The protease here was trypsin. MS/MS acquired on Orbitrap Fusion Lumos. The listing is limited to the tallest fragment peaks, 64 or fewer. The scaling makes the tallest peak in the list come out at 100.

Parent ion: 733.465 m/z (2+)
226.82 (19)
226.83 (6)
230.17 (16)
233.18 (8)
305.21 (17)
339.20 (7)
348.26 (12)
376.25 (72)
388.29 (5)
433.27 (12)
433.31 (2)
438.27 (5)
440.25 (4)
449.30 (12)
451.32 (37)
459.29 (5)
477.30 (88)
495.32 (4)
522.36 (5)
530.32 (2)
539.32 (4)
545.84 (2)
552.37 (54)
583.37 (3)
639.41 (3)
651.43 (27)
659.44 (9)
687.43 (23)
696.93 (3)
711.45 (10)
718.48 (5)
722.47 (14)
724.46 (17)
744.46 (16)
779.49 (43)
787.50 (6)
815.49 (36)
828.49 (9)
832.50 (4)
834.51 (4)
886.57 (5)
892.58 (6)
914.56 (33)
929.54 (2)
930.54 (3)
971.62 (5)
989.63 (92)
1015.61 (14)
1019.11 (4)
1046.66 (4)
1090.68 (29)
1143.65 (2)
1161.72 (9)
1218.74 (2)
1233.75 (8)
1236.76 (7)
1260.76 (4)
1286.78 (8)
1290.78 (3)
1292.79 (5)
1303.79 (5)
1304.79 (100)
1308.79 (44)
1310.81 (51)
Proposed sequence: (tmtpro)-ATPLGAVTK(tmtpro)
Match probability: 99%
Modifications: a TMTpro tag on the N-terminus and a TMTpro tag on K9 | Calculated monoisotopic mass: 1464.9161 Da | Intensity explained: 65% | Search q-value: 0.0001 | Observed mass: 1464.915 Da | Residues the ladder does not order: none
Labelled peaks: 451.32 [y1+], 552.37 [y2+], 651.43 [y3+], 722.47 [y4+], 779.49 [y5+], 892.58 [y6+], 989.63 [y7+], 495.32 [y7++], 1090.68 [y8+], 545.84 [y8++], 376.25 [b1+], 477.30 [b2+], 687.43 [b4+], 744.46 [b5+], 815.49 [b6+], 914.56 [b7+], 1015.61 [b8+], 433.31 [y1-H2O+], 971.62 [y7-H2O+], 459.29 [b2-H2O+], 348.26 [a1+], 449.30 [a2+], 659.44 [a4+], 787.50 [a6+], 886.57 [a7+], 724.46 [parent-H2O++], 339.20 [internal PLGA], 438.27 [internal PLGAV], 539.32 [internal PLGAVT], 305.21 [cleaved tag]